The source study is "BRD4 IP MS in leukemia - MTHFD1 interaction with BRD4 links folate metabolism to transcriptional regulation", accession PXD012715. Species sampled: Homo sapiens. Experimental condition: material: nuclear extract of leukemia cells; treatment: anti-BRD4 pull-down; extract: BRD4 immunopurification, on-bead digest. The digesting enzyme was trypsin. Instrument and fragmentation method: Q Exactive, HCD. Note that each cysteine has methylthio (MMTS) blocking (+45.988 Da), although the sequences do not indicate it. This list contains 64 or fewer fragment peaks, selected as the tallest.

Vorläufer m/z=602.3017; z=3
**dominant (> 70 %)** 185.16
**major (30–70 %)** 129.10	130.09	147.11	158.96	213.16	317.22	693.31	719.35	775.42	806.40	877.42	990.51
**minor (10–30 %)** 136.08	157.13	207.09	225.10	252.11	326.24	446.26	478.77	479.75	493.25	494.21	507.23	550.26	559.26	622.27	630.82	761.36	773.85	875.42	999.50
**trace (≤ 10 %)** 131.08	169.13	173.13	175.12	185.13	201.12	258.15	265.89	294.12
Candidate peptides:
* HNNQQALSHSIEEGLK - 99%
Chemical formula: C75H121N25O27
Source protein: E3 ubiquitin-protein ligase RING2 (RNF2, Q99496)
Protein positions: 134-149
Order not fixed by the main ion series: H1-N2, N3-Q4, S8-H9, I11-E12, G14-L15
Peak annotations: y1-H2O 129.10 | y1-NH3 130.09 | y1 147.11 | b2 252.11 | y3 317.22 | y4 446.26 | b4 494.21 | b9-NH3(2+) 507.23 | b10-H2O(2+) 550.26 | b10(2+) 559.26 | b5 622.27 | b6 693.31 | y7 775.42 | b7 806.40 | b8-H2O 875.42 | y9 999.50